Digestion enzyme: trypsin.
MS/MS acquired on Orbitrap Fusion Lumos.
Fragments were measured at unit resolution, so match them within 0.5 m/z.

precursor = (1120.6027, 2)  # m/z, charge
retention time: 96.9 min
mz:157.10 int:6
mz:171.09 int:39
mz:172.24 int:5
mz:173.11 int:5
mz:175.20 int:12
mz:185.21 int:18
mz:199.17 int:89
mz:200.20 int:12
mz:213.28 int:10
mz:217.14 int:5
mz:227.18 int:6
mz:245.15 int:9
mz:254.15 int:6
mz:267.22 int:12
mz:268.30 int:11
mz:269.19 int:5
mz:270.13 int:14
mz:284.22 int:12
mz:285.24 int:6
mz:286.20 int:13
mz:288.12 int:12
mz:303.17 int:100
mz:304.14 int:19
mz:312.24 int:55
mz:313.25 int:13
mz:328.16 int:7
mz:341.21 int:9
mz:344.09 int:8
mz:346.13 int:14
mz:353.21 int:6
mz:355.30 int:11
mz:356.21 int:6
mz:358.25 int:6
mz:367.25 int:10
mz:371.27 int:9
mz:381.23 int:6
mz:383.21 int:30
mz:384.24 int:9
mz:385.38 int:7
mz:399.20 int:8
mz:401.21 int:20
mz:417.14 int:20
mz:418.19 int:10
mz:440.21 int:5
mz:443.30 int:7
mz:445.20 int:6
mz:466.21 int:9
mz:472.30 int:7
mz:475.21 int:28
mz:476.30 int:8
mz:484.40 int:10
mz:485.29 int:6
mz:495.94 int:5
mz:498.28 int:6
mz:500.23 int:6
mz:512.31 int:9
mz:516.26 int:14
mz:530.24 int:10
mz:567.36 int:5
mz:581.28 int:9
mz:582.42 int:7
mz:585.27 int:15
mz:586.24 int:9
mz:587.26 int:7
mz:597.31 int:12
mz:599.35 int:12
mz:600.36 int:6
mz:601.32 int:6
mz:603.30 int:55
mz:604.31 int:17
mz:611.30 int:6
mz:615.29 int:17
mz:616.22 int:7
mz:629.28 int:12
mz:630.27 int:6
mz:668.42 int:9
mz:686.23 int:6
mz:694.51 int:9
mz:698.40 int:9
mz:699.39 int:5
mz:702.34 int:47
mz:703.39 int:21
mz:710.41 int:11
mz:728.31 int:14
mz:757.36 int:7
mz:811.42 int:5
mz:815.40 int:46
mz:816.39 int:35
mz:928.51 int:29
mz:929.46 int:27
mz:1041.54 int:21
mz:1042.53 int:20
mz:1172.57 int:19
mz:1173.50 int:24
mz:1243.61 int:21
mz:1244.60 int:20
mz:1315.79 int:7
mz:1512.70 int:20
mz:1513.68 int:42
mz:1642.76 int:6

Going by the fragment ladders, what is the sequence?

The precursor sits at m/z 1120.6027 with charge 2+, so the neutral mass is 2239.191 Da.

y ions in order from the C-terminus, measured from water plus a proton (19.018):
y1 175.20: +156.18 = R
y2 303.17: +127.97 = K/Q
y3 418.19: +115.02 = D
y4 475.21: +57.02 = G
y5 603.30: +128.09 = K/Q
y6 702.34: +99.04 = V
y7 815.40: +113.06 = L/I
y8 928.51: +113.11 = L/I
y9 1041.54: +113.03 = L/I
y10 1172.57: +131.03 = M
y11 1243.61: +71.04 = A
y? 1512.70: +269.09 = a gap that may be L/I + R (this step gives no order)
Last y ion to MH+: 727.50 = an open gap

Stepping through the b ions from the N-terminus, beginning from a proton (1.007):
b2 199.17: +198.16 = a gap that may be P + T, or V + V (this step gives no order)
b3 312.24: +113.07 = L/I
b4 383.21: +70.97 = A
b5 484.40: +101.19 = T
b6 599.35: +114.95 = D
b7 728.31: +128.96 = E

Together the steps give <gap 198.16>LATDE<gap 269.09>AMLLLV(K/Q)GD(K/Q)R, with each open stretch written as its mass. I and L are not distinguished.

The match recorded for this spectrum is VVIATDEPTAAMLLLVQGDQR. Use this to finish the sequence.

VV accounts for the 198.16 gap (calc. 198.137).
PTA accounts for the 269.09 gap (calc. 269.138).
Its calculated mass is 2239.188 Da, and the precursor gives 2239.191.

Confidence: 99%
Explained peaks:
* 157.10 = y1-H2O
* 171.09 = a2
* 175.20 = y1
* 199.17 = b2
* 284.22 = a3
* 286.20 = y2-NH3
* 303.17 = y2
* 312.24 = b3
* 355.30 = a4
* 383.21 = b4
* 384.24 = b4 13C
* 401.21 = y3-NH3
* 418.19 = y3
* 466.21 = b5-H2O
* 475.21 = y4
* 476.30 = y4 13C
* 484.40 = b5
* 581.28 = b6-H2O
* 585.27 = y5-H2O
* 599.35 = b6
* 600.36 = b6 13C
* 603.30 = y5
* 604.31 = y5 13C
* 702.34 = y6
* 703.39 = y6 13C
* 710.41 = b7-H2O
* 728.31 = b7
* 815.40 = y7
* 928.51 = y8
* 1041.54 = y9
* 1172.57 = y10
* 1243.61 = y11
* 1244.60 = y11 13C
* 1512.70 = y14